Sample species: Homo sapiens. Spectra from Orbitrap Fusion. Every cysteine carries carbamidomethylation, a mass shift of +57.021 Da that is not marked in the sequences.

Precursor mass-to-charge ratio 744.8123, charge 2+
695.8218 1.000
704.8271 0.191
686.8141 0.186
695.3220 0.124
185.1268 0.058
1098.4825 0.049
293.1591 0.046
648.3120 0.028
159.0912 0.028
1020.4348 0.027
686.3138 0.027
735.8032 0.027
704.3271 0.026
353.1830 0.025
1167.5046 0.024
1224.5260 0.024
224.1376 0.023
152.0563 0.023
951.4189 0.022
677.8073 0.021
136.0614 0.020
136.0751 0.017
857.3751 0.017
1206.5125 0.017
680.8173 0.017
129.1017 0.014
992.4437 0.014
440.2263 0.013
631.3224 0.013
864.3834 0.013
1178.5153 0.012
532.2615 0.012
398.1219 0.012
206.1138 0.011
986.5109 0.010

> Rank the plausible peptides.
1) R[+10.0083]GS[+79.9663]FSSENYWR[+10.0083] [very high]

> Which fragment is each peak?
695.8218,parent-H3PO4++
185.1268,y_1
1098.4825,y_8
293.1591,b_3-H3PO4
648.3120,y_4
159.0912,Imm-W
1020.4348,b_9-H3PO4
735.8032,parent-H2O++
1167.5046,y_9-H3PO4
1224.5260,y_10-H3PO4
224.1376,b_2
951.4189,y_7
136.0751,Imm-Y
857.3751,b_8-H3PO4
1206.5125,b_10-H3PO4
440.2263,b_4-H3PO4
864.3834,y_6

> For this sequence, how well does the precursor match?
Error in ppm: +0.2 (calculated m/z 744.8122).

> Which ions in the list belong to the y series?
y1, y4, y6, y7 and y8.

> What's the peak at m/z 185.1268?
What appears at m/z 185.1268 is y_1, namely the last residue (R), charge 1+.

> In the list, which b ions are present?
b2.